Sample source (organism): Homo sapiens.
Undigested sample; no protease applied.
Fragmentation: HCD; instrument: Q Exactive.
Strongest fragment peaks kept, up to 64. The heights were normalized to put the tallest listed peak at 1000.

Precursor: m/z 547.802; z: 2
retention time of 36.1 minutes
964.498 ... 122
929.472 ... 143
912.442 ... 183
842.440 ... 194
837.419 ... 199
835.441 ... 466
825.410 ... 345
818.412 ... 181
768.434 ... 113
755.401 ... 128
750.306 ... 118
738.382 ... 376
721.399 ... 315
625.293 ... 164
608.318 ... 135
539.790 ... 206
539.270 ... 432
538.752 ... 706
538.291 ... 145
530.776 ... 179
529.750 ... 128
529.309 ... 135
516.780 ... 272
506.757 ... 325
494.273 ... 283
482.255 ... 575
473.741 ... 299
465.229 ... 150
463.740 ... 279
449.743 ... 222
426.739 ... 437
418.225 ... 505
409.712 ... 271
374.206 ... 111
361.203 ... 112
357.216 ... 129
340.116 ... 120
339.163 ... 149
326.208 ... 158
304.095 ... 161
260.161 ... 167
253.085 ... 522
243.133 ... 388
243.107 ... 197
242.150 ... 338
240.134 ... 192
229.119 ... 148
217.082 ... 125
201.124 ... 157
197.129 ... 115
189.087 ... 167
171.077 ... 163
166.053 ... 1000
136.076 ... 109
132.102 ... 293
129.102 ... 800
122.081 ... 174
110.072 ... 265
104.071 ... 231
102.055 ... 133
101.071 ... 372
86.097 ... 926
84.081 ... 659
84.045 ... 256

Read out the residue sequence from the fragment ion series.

The uncharged mass of the precursor at m/z 547.802 (2+) is 1093.589 Da.

From a start of water plus a proton (19.018), the y ions read from the C-terminal end:
y1 132.102: +113.084 = L/I
y2 260.161: +128.059 = Q
y3 374.206: +114.045 = N
y 738.382: +364.176 = residues left unassigned
From the end of the y ladder to the whole peptide (MH+): 356.21 = residues left unassigned

Starting from a proton (1.007), the b series reads from the N-terminus:
b 357.216: +356.209 = residues left unassigned
b 494.273: +137.057 = H
b 608.318: +114.045 = N
b 721.399: +113.081 = L/I
b 835.441: +114.042 = N
What is left from the last b ion to MH+ less water: 241.15 = a gap that fits L/I + Q (order open)

These singly charged ions give only part of the sequence: {356.209}HNLNQL. Each L may be isoleucine.

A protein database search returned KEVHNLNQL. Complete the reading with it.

Gap 356.209 -> KEV (356.206)
Calculated mass 1093.588 Da; observed 1093.589 Da.

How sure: almost certain, 99%
Annotated peaks:
* 86.097 = immonium L/I
* 84.081 = immonium K-NH3
* 482.255 = b8²⁺
* 418.225 = b7²⁺
* 835.441 = b7
* 243.133 = y2-NH3
* 738.382 = y6
* 101.071 = immonium Q
* 242.150 = y2-H2O
* 721.399 = b6
* 473.741 = b8-NH3²⁺
* 132.102 = y1
* 494.273 = b4
* 409.712 = b7-NH3²⁺
* 110.072 = immonium H
* 84.045 = immonium E-H2O
* 240.134 = b2-H2O
* 818.412 = b7-NH3
* 260.161 = y2
* 608.318 = b5
* 102.055 = immonium E
* 357.216 = b3
* 361.203 = b6²⁺
* 374.206 = y3